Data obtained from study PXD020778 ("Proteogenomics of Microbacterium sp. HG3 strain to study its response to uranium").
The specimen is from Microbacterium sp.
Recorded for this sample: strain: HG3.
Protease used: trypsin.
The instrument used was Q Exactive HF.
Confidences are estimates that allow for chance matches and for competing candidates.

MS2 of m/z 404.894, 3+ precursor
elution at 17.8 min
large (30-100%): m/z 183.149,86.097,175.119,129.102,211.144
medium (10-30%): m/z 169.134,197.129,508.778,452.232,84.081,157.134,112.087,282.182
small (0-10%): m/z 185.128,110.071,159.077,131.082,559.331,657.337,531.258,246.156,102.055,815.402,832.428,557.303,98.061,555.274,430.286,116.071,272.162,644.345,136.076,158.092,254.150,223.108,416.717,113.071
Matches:
  VPLASADEVRR, 99%
PTMs: none
Formula: C51H89N17O17
Monoisotopic mass: 1211.6622 Da
Share of listed intensity explained: 84%
Bonds covered: 7 of 10
Measured neutral mass: 1211.660 Da
Residues the ladder does not order: S5-D7, V9-R10
Annotation: 86.097: L/I immonium; 102.055: E immonium; 112.087: R-NH3 immonium; 131.082: int(AS-CO); 157.134: int(LA-CO); 158.092: y1-NH3+; 159.077: int(AS); 169.134: a2+; 175.119: y1+; 183.149: int(PL-CO); 185.128: int(LA); 197.129: b2+; 211.144: int(PL); 254.150: int(LAS-H2O); 272.162: int(LAS); 282.182: int(PLA); 416.717: y7++; 430.286: y3+; 452.232: y8++; 508.778: y9++; 555.274: int(PLASAD); 557.303: y10++; 559.331: y4+; 657.337: y5-NH3+; 815.402: y7-NH3+; 832.428: y7+